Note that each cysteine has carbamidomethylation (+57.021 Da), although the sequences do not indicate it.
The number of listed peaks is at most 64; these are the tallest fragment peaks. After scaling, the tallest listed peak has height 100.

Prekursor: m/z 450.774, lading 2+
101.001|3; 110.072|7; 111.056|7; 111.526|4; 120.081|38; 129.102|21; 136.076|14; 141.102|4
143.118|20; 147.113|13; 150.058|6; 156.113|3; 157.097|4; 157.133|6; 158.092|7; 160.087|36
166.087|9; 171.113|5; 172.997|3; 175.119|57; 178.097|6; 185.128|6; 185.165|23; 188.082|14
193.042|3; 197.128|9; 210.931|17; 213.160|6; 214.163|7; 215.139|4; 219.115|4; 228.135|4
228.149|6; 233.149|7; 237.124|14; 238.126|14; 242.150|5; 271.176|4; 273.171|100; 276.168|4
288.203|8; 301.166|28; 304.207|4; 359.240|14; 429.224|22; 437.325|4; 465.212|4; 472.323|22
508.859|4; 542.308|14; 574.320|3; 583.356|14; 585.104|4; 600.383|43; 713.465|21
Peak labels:
| m/z | ion |
|---|---|
| 273.171 | a3+ |
| 175.119 | y1+ |
| 600.383 | y5+ |
| 301.166 | b3+ |
| 429.224 | b4+ |
| 472.323 | y4+ |
| 583.356 | y5-NH3+ |
| 359.240 | y3+ |
| 542.308 | b5+ |
| 288.203 | y2+ |
| 158.092 | y1-NH3+ |
| 157.133 | int LA-CO |
| 228.149 | y4-NH3++ |
| 185.128 | int LA |
| 242.150 | int QL |
| 271.176 | y2-NH3+ |
Best hit: SGRQLALR (very strong, 98%)
PTMs: none
Monoisotopic mass: 899.5301 Da
Share of listed intensity explained: 49%
Bond coverage: 5 of 7
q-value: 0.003
Taxon: Homo sapiens
Specificity: one end was not made by the enzyme
Residues the ladder does not order: S1-R3

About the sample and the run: Sample species: Homo sapiens. The sample: material: brain microvessels; extract: tryptic peptides (FASP). The protease used was trypsin. Instrument: Q Exactive HF; fragmentation: HCD.